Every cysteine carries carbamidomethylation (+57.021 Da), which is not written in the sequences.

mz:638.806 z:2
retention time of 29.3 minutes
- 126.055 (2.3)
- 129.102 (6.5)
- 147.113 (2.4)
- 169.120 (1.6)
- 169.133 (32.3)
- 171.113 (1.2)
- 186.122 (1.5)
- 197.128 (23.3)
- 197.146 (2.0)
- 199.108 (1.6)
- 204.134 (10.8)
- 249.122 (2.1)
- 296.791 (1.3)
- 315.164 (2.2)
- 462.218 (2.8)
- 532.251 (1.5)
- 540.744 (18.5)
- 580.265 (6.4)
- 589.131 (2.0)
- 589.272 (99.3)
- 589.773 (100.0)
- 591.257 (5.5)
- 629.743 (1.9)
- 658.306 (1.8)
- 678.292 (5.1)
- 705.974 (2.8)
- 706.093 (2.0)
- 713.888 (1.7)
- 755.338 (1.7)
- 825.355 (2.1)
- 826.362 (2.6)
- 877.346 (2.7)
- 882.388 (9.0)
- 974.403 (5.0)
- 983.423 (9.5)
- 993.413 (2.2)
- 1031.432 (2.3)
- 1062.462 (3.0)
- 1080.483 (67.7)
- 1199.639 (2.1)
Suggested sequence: VPPTGFSEEEGK
Probability: 0.99
Other contenders: none in contention
Mods: none
Molecular formula: C56H85N13O21
Monoisotopic mass: 1275.5983 Da
Share of listed intensity explained: 91%
Protein's organism: Homo sapiens
Precursor neutral mass: 1275.597 Da
Order not fixed by the main ion series: none
Peaks accounted for:
147.113	y1 +K
204.134	y2 +G
462.218	y4 +EE
591.257	y5 +E
678.292	y6 +S
825.355	y7 +F
882.388	y8 +G
983.423	y9 +T
1080.483	y10 +P
540.744	y10²⁺
589.272	y11²⁺ +P
197.128	b2 +VP
129.102	y1-H2O
186.122	y2-H2O
315.164	y3-H2O
1062.462	y10-H2O
580.265	y11-H2O²⁺
169.133	a2
171.113	PT-CO internal
199.108	PT internal
589.773	y11²⁺ 13C

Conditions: The sample was taken from Homo sapiens. Method used for fragmentation: HCD.